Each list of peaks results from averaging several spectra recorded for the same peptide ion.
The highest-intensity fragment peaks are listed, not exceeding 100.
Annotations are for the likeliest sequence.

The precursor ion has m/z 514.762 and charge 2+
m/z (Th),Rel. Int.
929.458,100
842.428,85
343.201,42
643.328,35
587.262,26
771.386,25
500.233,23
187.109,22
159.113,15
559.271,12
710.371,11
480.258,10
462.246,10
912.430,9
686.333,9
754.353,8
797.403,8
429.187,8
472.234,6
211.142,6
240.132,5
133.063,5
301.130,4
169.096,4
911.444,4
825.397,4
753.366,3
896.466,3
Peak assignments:
- y1, 133.063
- y3, 343.201
- y4, 480.258
- y5, 643.328
- y6, 771.386
- y7, 842.428
- y8, 929.458
- b2, 187.109
- b6, 686.333
- b8, 896.466
- y4-H2O, 462.246
- y6-NH3, 754.353
- y7-NH3, 825.397
- y8-H2O, 911.444
- y8-NH3, 912.430
- b2-H2O, 169.096
- b3-H2O, 240.132
- a2, 159.113
- PI internal, 211.142
- YH internal, 301.130
- QYH internal, 429.187
- AQYH internal, 500.233
Suggested sequence: VSAQYHPIN
Est. probability: 0.99
PTMs: none | Molecular formula: C46H69N13O14 | Residues whose order the peaks leave open: P7-I8

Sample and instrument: Species of origin: Zea mays. Fragmentation by CID.